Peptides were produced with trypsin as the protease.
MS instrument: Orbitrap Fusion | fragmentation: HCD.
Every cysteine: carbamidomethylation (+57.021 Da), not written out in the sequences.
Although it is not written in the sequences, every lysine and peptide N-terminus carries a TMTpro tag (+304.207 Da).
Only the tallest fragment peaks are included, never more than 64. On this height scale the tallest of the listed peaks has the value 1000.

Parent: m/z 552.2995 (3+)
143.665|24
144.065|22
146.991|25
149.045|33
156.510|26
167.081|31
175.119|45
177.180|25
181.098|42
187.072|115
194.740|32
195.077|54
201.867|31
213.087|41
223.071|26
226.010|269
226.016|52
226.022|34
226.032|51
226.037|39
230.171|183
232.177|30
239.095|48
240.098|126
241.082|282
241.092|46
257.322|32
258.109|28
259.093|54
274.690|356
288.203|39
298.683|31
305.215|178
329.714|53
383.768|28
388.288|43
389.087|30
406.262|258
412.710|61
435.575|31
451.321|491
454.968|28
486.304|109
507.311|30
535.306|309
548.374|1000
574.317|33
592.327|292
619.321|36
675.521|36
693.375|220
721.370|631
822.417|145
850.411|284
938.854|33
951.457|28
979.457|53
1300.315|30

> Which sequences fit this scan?
1) TEGEEEQPK (very high)

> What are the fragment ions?
187.07,int(EG)
240.10,int(EQ-H2O)
241.08,int(EE-H2O)
258.11,int(EQ)
259.09,int(EE)
274.69,y_2++
305.22,whole tag
406.26,b_1
451.32,y_1
507.31,a_2
535.31,b_2
548.37,y_2
574.32,b_3-H2O
592.33,b_3
693.38,a_4
721.37,b_4
822.42,a_5
850.41,b_5
951.46,a_6
979.46,b_6

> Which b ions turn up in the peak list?
b1, b2, b3, b4, b5 and b6.

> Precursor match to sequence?
Taking 552.2975 as the calculated m/z, the error equals +3.6 ppm.

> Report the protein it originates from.
Protein XRP2 (Rp2, A6JZU2), residues 17 to 25 (not unique: other genes encoding it, 1).